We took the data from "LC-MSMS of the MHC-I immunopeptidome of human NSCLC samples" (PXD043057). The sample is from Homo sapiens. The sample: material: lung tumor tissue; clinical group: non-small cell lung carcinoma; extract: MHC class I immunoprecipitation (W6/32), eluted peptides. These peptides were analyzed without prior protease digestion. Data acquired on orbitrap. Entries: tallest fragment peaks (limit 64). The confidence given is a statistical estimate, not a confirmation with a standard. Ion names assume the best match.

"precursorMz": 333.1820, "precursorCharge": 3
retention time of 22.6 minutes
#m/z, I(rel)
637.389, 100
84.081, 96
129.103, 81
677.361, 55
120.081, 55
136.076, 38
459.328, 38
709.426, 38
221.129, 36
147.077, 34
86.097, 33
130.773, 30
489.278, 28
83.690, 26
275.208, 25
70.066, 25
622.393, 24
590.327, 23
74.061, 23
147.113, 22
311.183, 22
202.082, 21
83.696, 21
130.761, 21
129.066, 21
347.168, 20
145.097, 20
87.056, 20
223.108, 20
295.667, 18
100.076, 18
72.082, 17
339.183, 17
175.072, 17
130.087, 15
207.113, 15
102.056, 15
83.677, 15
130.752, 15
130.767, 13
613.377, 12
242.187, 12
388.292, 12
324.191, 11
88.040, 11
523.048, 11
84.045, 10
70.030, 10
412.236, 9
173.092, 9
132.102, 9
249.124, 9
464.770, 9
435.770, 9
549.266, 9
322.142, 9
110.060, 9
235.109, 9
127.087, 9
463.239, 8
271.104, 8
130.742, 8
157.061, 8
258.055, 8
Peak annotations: 147.113 -> y1 +K | 74.061 -> y1(2+) | 275.208 -> y2 +K | 388.292 -> y3 +I | 459.328 -> y4 +A | 622.393 -> y5 +Y | 709.426 -> y6 +S | 412.236 -> y7(2+) +N | 175.072 -> b2 +SS | 129.103 -> y1-H2O | 130.087 -> y1-NH3 | 157.061 -> b2-H2O | 271.104 -> b3-H2O | 147.077 -> a2 | 322.142 -> internal-SYA | 84.081 -> immonium K-NH3 | 86.097 -> immonium L/I | 87.056 -> immonium N | 136.076 -> immonium Y
Rank 1: SSNSYAIKK - 99%
Elemental formula: C43H72N12O15; Monoisotopic mass: 996.5240 Da; Precursor mass error: +0.2 ppm; Bonds covered: 7 of 8; Protein: Small ribosomal subunit protein uS7 (RPS5, P46782); Species: Homo sapiens; Precursor neutral mass: 996.524 Da; Residues whose order the peaks leave open: none